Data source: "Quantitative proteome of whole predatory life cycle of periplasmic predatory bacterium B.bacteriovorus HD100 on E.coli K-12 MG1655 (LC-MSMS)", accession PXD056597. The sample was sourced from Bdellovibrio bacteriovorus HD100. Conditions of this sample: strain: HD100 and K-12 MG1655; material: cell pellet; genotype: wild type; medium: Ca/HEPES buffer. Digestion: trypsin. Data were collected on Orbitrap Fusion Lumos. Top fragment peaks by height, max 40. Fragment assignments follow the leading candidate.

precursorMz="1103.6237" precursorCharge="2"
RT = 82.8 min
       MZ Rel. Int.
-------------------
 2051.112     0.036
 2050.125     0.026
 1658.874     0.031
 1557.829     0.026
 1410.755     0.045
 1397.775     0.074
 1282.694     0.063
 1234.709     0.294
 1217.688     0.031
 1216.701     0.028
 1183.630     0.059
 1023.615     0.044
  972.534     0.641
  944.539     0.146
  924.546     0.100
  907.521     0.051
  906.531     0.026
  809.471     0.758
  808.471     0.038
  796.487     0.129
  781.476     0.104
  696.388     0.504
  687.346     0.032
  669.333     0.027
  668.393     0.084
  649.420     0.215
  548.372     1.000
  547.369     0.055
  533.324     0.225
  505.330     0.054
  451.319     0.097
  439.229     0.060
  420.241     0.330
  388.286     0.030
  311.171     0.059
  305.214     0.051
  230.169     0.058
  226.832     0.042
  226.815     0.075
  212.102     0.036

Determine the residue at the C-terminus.
K, that is, lysine.

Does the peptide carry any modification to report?
Yes, the peptide is modified: a TMTpro tag on the N-terminus and a TMTpro tag on K13.

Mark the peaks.
212.102 is int PN; 305.214 is intact tag; 311.171 is int PNV; 420.241 is b1; 439.229 is int PNVQ; 451.319 is y1; 505.330 is a2; 533.324 is b2; 548.372 is y2; 649.420 is y3; 668.393 is a3; 687.346 is int PNVQFT; 696.388 is b3; 781.476 is a4; 796.487 is y4; 809.471 is b4; 906.531 is y5-H2O; 907.521 is y5-NH3; 924.546 is y5; 944.539 is a5; 972.534 is b5; 1023.615 is y6; 1183.630 is b7; 1216.701 is y8-H2O; 1217.688 is y8-NH3; 1234.709 is y8; 1282.694 is b8; 1397.775 is y9; 1410.755 is b9; 1557.829 is b10; 1658.874 is b11

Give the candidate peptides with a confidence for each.
1) (tmtpro)-DIYLYPNVQFTPK(tmtpro): confident

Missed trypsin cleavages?
None present.

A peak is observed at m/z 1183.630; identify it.
The peak at m/z 1183.630 is assigned to b7, which represents the first 7 residues (DIYLYPN), charge 1+.

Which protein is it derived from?
Uncharacterized protein (Bd3000, Q6MIZ4), residues 307 to 319.